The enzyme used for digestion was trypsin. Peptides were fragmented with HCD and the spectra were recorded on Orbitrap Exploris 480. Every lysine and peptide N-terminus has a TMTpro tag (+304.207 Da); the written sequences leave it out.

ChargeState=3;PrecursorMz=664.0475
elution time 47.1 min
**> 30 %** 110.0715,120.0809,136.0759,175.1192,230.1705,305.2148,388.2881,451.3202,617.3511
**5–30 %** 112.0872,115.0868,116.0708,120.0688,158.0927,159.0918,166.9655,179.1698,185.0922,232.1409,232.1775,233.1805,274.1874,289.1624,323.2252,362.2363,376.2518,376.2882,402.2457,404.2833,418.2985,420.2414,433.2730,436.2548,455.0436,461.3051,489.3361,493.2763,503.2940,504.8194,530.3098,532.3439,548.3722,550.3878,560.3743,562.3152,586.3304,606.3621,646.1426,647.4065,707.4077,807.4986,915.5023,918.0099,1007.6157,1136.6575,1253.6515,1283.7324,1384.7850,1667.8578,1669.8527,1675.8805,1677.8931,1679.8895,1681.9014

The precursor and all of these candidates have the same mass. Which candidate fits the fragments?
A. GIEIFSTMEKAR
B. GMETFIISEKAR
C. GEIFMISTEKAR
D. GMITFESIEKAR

The answer is GMITFESIEKAR, option D.

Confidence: 99%
Ion assignments: y1 = 175.1192; immonium F = 120.0809; whole tag = 305.2148; y1-NH3 = 158.0927; immonium R-NH3 = 112.0872; y9 = 1384.7850; b2 = 493.2763; b3 = 606.3621; y6 = 1007.6157; b4 = 707.4077; b1 = 362.2363; y8 = 1283.7324; y4 = 807.4986; y7 = 1136.6575